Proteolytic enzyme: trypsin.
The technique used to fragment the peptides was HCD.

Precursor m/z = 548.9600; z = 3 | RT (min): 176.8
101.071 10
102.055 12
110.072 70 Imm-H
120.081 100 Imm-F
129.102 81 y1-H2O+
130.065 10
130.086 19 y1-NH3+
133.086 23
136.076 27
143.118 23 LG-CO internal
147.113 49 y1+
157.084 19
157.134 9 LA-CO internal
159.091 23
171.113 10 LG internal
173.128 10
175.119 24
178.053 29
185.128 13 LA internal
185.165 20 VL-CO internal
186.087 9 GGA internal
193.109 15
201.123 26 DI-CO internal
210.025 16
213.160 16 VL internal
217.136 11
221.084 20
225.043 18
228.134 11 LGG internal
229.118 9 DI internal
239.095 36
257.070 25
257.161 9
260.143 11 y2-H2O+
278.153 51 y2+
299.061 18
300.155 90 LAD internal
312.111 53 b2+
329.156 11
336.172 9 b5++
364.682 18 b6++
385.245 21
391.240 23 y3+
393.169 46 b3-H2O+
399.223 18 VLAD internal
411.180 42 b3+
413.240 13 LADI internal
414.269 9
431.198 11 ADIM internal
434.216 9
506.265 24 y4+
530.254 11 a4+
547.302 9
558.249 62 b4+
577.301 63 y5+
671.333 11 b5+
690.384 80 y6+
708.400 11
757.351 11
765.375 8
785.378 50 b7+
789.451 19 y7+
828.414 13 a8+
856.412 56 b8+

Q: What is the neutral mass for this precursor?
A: 1643.858 Da. Working: subtract the proton mass 1.00728 from the m/z, then multiply by 3.

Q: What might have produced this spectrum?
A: [Carbamyl]-HMVFLGGAVLADIMK (0.99)

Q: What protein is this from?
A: Actin-related protein 2 (ACTR2, P61160), residues 352 to 366.

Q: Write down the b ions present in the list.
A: b2, b3, b4, b5, b6, b7 and b8.